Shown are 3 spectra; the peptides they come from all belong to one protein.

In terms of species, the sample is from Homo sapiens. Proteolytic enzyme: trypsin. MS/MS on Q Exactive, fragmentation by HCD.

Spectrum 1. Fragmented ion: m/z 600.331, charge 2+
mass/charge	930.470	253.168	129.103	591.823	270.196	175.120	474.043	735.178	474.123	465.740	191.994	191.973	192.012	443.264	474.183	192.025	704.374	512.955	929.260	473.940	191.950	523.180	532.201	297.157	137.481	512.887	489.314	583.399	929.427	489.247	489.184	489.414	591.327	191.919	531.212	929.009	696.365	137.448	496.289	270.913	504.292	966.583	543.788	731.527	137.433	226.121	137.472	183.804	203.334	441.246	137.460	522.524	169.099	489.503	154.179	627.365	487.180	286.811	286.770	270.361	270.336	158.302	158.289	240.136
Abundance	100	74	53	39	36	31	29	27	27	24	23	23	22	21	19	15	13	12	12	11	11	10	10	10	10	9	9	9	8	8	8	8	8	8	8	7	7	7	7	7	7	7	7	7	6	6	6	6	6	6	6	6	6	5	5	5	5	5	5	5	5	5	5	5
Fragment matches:
| m/z | ion |
|---|---|
| 175.120 | y1 |
| 504.292 | y4 |
| 704.374 | y6 |
| 930.470 | y8 |
| 465.740 | y8²⁺ |
| 543.788 | y9²⁺ |
| 270.196 | b2 |
| 496.289 | b4 |
| 696.365 | b6 |
| 253.168 | b2-NH3 |
| 591.327 | prec-H2O²⁺ |
| 591.823 | prec-NH3²⁺ |
Top candidate: IRPEAENKSR - high, 95%

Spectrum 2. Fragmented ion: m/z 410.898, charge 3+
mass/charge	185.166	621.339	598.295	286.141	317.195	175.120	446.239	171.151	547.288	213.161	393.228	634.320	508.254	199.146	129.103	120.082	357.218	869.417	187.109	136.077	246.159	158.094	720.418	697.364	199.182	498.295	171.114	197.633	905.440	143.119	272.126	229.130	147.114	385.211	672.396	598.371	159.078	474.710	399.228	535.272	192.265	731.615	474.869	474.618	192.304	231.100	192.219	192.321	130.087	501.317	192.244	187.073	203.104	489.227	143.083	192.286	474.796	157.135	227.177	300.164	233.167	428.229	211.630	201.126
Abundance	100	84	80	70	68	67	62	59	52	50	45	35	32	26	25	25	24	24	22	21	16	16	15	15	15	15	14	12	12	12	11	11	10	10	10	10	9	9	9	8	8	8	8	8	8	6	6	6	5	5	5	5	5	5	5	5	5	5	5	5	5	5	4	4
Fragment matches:
| m/z | ion |
|---|---|
| 175.120 | y1 |
| 246.159 | y2 |
| 317.195 | y3 |
| 446.239 | y4 |
| 547.288 | y5 |
| 634.320 | y6 |
| 905.440 | y9 |
| 213.161 | b2 |
| 498.295 | b5 |
| 158.094 | y1-NH3 |
| 229.130 | y2-NH3 |
| 428.229 | y4-H2O |
| 185.166 | a2 |
| 272.126 | internal GDV |
| 286.141 | internal LGD |
| 385.211 | internal LGDV |
| 399.228 | internal LLGD |
Top candidate: VLLGDVSTEAAR - very high, 99%

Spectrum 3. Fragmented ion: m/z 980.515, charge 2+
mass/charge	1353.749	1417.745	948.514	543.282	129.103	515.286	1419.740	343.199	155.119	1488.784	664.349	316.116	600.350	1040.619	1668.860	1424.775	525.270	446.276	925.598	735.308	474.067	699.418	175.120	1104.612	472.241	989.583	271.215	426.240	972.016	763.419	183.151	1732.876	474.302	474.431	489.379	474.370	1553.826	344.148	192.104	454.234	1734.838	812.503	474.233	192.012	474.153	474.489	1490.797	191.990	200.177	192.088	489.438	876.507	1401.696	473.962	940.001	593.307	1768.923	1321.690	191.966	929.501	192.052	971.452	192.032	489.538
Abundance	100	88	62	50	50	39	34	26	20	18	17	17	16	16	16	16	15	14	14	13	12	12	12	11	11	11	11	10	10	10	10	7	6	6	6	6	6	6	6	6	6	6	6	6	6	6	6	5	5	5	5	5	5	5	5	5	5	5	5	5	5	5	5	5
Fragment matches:
| m/z | ion |
|---|---|
| 175.120 | y1 |
| 446.276 | y4 |
| 593.307 | y5 |
| 664.349 | y6 |
| 763.419 | y7 |
| 876.507 | y8 |
| 989.583 | y9 |
| 1104.612 | y10 |
| 1417.745 | y13 |
| 1488.784 | y14 |
| 1732.876 | y16 |
| 343.199 | b3 |
| 472.241 | b4 |
| 543.282 | b5 |
| 971.452 | b9 |
| 600.350 | y6-CH4SO |
| 699.418 | y7-CH4SO |
| 812.503 | y8-CH4SO |
| 1040.619 | y10-CH4SO |
| 1353.749 | y13-CH4SO |
| 1424.775 | y14-CH4SO |
| 1553.826 | y15-CH4SO |
| 1668.860 | y16-CH4SO |
| 454.234 | b4-H2O |
| 525.270 | b5-H2O |
| 200.177 | a2 |
| 515.286 | a5 |
| 948.514 | prec-CH4SO²⁺ |
| 316.116 | internal DEA |
| 344.148 | internal VDE |
Top candidate: KVDEAPSEDLLVAM[+15.9949]ALSR - very high, 99%

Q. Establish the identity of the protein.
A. Structure-specific endonuclease subunit SLX4 (SLX4, Q8IY92).